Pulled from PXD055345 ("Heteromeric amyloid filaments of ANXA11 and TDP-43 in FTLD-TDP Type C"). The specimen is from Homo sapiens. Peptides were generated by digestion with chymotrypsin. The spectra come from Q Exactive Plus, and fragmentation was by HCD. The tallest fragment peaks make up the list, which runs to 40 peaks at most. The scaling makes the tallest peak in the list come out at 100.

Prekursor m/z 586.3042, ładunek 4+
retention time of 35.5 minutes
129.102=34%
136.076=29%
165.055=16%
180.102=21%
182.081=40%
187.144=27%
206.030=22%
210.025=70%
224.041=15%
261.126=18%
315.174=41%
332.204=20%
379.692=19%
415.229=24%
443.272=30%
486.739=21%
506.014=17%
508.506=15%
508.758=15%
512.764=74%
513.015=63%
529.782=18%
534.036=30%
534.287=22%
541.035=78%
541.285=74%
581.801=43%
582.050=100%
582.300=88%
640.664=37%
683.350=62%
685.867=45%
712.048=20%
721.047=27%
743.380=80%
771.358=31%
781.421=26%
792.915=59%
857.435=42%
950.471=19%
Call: RSAKGEEVDVARAERQHQLY
Probability correct: 0.90
Mods: none | Precursor mass error: -0.4 ppm | Intensity explained: 48% | Backbone bonds with an ion: 8 of 19 | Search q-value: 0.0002 | From protein: N(G),N(G)-dimethylarginine dimethylaminohydrolase 1 (DDAH1, O94760) | Location: 31-50 | Residues whose order the peaks leave open: R1-A3, G5-E7, V10-H17
Fragment assignments:
129.102=34% [none]
136.076=29% [immonium Y]
165.055=16% [none]
180.102=21% [none]
182.081=40% [y(1)]
187.144=27% [none]
206.030=22% [none]
210.025=70% [none]
224.041=15% [none]
261.126=18% [none]
315.174=41% [b(3)]
332.204=20% [none]
379.692=19% [b(7)²⁺]
415.229=24% [none]
443.272=30% [b(4)]
486.739=21% [b(9)²⁺]
506.014=17% [none]
508.506=15% [none]
508.758=15% [none]
512.764=74% [none]
513.015=63% [none]
529.782=18% [none]
534.036=30% [none]
534.287=22% [none]
541.035=78% [none]
541.285=74% [none]
581.801=43% [p-H2O⁴⁺]
582.050=100% [p-NH3⁴⁺]
582.300=88% [p-NH3⁴⁺ M+1]
640.664=37% [b(17)³⁺]
683.350=62% [b(18)³⁺]
685.867=45% [y(11)²⁺]
712.048=20% [none]
721.047=27% [b(19)³⁺]
743.380=80% [y(12)²⁺]
771.358=31% [none]
781.421=26% [none]
792.915=59% [y(13)²⁺]
857.435=42% [none]
950.471=19% [y(16)²⁺]